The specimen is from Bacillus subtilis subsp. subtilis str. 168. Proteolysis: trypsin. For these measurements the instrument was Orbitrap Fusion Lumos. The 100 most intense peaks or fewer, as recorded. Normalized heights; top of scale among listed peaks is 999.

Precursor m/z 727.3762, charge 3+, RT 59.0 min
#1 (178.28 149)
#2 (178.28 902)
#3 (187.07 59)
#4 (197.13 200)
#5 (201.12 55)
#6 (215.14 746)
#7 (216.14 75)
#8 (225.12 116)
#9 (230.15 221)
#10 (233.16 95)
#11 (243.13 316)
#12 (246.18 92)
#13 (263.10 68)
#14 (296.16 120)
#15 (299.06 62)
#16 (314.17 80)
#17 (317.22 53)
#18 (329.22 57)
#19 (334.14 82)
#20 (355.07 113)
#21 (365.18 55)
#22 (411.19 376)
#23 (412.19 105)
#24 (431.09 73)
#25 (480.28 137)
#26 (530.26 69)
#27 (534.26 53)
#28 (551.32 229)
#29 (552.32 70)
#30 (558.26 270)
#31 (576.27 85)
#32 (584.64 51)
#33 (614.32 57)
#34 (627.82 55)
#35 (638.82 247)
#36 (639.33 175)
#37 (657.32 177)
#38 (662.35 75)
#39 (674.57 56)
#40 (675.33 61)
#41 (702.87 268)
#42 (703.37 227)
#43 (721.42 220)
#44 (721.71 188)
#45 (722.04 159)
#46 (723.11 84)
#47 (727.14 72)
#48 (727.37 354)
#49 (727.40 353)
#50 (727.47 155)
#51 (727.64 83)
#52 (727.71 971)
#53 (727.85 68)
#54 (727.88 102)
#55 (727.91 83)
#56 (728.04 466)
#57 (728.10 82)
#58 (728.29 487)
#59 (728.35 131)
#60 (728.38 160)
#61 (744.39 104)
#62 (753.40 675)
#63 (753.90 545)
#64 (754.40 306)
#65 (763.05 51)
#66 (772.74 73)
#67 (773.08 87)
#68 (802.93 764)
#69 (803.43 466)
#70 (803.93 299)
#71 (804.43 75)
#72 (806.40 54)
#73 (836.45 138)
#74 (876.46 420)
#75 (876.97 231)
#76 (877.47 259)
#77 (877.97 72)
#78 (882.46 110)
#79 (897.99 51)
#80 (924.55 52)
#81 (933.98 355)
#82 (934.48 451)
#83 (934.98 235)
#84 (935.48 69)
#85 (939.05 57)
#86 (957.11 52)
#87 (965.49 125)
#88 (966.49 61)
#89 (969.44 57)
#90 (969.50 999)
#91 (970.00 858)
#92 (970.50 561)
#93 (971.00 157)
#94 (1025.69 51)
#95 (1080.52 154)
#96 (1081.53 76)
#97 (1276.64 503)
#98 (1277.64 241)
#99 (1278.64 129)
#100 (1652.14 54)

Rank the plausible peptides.
EIADFVTKPVDEDGIAYAVK (99%)

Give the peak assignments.
y2 = 246.18 | y3 = 317.22 | y4 = 480.28 | y5 = 551.32 | y7 = 721.42 | y8 = 836.45 | y9 = 965.49 | y10 = 1080.52 | y12 = 1276.64 | y12²⁺ = 638.82 | y13²⁺ = 702.87 | y14²⁺ = 753.40 | y15²⁺ = 802.93 | y16²⁺ = 876.46 | y17²⁺ = 933.98 | y18²⁺ = 969.50 | b2 = 243.13 | b3 = 314.17 | b5 = 576.27 | b6 = 675.33 | y14-H2O²⁺ = 744.39 | b2-H2O = 225.12 | b3-H2O = 296.16 | b4-H2O = 411.19 | b5-H2O = 558.26 | b6-H2O = 657.32 | b15-H2O²⁺ = 806.40 | a2 = 215.14 | parent-NH3³⁺ = 721.71 | parent³⁺ = 727.37 | internal-AD = 187.07 | internal-PV = 197.13 | internal-VT = 201.12 | internal-TK = 230.15 | internal-DF = 263.10 | internal-VTK = 329.22 | internal-ADF = 334.14 | a2 13C = 216.14 | b4-H2O 13C = 412.19 | y5 13C = 552.32 | y12²⁺ 13C = 639.33 | y13²⁺ 13C = 703.37 | parent-NH3³⁺ 13C = 722.04 | y14²⁺ 13C = 753.90 | y14²⁺ 13C2 = 754.40 | y15²⁺ 13C = 803.43 | y15²⁺ 13C2 = 803.93 | y15²⁺ 13C3 = 804.43 | y16²⁺ 13C = 876.97 | y16²⁺ 13C2 = 877.47 | y16²⁺ 13C3 = 877.97 | y17²⁺ 13C = 934.48 | y17²⁺ 13C2 = 934.98 | y17²⁺ 13C3 = 935.48 | y9 13C = 966.49 | y18²⁺ 13C = 970.00 | y18²⁺ 13C2 = 970.50 | y18²⁺ 13C3 = 971.00 | y10 13C = 1081.53 | y12 13C = 1277.64 | y12 13C2 = 1278.64

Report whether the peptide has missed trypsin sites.
Zero missed sites.